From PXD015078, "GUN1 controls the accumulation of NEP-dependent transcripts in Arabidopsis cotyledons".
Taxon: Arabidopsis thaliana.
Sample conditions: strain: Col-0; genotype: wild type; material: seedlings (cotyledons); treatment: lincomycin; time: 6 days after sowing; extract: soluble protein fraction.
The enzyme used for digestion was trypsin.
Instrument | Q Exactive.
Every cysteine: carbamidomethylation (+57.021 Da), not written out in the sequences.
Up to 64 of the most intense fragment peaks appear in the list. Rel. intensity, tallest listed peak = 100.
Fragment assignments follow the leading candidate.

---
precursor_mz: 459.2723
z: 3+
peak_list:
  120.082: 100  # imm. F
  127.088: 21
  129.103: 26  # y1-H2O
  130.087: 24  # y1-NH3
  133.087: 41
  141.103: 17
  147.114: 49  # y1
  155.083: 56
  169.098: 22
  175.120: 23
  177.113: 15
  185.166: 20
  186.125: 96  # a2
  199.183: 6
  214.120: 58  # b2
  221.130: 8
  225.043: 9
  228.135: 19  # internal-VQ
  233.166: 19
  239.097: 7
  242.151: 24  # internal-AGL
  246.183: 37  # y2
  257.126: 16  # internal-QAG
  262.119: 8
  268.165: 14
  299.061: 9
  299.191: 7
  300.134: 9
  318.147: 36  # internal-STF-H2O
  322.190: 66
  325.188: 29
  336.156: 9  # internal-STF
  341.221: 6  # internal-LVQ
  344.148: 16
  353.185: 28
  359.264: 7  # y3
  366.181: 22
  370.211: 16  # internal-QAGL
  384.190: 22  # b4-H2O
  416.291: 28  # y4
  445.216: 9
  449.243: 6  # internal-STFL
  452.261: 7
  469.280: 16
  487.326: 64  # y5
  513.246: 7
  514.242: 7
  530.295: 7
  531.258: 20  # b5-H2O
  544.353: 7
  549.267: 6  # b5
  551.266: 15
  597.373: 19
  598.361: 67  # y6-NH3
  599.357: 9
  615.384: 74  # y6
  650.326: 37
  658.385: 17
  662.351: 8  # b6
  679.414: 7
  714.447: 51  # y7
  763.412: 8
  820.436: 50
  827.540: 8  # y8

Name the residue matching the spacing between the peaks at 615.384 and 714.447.
A residue mass of 99.068, that of valine (V), matches the observed gap of 99.063.

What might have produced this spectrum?
NVSTFLVQAGLVK (prob. 99%)

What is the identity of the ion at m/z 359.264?
At m/z 359.264: y3, corresponding to the last 3 residues (LVK), charge 1+.

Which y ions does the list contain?
y1, y2, y3, y4, y5, y6, y7 and y8.

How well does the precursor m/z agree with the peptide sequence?
The calculated m/z comes out at 459.2696, for an error of +5.8 ppm.